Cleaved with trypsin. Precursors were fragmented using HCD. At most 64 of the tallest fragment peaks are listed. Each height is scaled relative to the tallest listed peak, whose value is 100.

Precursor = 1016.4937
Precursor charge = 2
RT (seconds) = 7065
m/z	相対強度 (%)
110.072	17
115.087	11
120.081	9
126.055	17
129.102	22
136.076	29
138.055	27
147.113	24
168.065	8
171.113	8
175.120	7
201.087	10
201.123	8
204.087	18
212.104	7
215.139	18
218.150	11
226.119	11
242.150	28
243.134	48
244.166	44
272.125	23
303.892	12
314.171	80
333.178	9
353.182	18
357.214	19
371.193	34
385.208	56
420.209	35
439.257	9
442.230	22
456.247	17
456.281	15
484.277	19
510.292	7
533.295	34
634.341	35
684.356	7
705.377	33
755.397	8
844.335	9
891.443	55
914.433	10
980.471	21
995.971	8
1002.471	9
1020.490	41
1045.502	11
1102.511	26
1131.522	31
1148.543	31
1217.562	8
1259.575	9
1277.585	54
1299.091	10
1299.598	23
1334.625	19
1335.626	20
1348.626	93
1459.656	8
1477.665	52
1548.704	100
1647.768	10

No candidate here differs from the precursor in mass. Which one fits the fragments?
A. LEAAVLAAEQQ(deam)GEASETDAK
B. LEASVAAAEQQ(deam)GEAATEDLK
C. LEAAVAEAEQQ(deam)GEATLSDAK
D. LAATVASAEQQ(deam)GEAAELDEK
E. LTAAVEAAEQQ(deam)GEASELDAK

Answer C: LEAAVAEAEQQ(deam)GEATLSDAK.

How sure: 0.98
Marked peaks: 129.102 y1-H2O+, 147.113 y1+, 171.113 internal-AV, 201.087 internal-EA, 201.123 y2-NH3+, 215.139 a2+, 218.150 y2+, 242.150 internal-AAV, 243.134 b2+, 272.125 internal-EAA, 314.171 b3+, 333.178 y3+, 357.214 a4+, 371.193 internal-EAAV, 385.208 b4+, 420.209 y4+, 456.281 a5+, 484.277 b5+, 533.295 y5+, 634.341 y6+, 684.356 b7+, 705.377 y7+, 755.397 b8+, 891.443 y9+, 1002.471 y10-H2O+, 1020.490 y10+, 1131.522 y11-NH3+, 1148.543 y11+, 1259.575 y12-H2O+, 1277.585 y12+, 1348.626 y13+, 1459.656 y14-H2O+, 1477.665 y14+, 1548.704 y15+, 1647.768 y16+